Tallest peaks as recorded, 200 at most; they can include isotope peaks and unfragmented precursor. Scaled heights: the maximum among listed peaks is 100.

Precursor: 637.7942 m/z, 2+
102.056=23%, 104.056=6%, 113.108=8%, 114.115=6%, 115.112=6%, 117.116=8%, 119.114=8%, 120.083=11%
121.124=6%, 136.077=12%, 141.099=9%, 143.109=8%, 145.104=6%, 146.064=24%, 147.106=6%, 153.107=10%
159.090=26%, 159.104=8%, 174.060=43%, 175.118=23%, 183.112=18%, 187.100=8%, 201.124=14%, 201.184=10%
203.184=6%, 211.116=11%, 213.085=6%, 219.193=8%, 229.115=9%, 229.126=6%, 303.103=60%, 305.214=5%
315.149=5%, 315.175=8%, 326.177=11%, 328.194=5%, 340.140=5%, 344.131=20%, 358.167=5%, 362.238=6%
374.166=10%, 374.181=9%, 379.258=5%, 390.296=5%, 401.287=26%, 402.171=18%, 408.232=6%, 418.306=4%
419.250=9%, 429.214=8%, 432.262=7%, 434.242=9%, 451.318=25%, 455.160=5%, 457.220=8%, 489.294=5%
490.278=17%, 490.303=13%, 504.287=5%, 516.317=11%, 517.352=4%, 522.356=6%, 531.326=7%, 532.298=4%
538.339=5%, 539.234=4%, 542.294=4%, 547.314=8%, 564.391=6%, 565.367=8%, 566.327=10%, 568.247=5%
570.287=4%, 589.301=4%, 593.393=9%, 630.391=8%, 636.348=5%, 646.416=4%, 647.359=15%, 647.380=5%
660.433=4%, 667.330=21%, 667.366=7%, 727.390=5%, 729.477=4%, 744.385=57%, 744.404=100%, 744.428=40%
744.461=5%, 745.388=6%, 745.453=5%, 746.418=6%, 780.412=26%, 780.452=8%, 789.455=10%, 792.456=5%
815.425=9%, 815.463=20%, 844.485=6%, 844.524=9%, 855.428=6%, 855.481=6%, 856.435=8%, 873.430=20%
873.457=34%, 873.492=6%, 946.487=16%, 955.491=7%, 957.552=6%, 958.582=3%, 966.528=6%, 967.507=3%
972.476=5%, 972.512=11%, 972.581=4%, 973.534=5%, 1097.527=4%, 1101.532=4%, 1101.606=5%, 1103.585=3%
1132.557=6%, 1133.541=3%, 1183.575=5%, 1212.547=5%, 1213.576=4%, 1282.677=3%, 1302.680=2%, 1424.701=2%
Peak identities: 175.118 (y1 +R); 401.287 (y3 +LL); 516.317 (y4 +D); 647.359 (y5 +M); 744.404 (y6 +P); 873.457 (y7 +E); 972.512 (y8 +V); 174.060 (b1 +(ac)-M); 303.103 (b2 +E); 402.171 (b3 +V); 315.175 (y5-H2O++); 727.390 (y6-NH3); 855.428 (y7-H2O); 856.435 (y7-NH3); 955.491 (y8-NH3); 542.294 (y9-H2O++); 146.064 (a1); 374.181 (a3); 326.177 (int(VEP)); 344.131 (int(PMD)); 358.167 (int(EVE)); 457.220 (int(VEPM)); 102.056 (Imm-E); 104.056 (Imm-M); 113.108 (reporter); 114.115 (reporter); 115.112 (reporter); 117.116 (reporter); 119.114 (reporter)
Ranking:
#1 (ac)-MEVEPMDLLR 0.99
Calculated mass: 1273.6046 Da
Share of listed intensity explained: 38%
Bonds covered: 8 of 9
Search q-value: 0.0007
Neutral mass: 1273.574 Da

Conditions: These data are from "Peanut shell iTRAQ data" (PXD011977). Sample species: Arachis hypogaea. Sample details: run type: fraction series; material: shell; extract: high-pH reversed-phase peptide fraction; itraq channels: mixed treatment conditions. Proteolysis was carried out with trypsin. Spectra from TripleTOF 5600.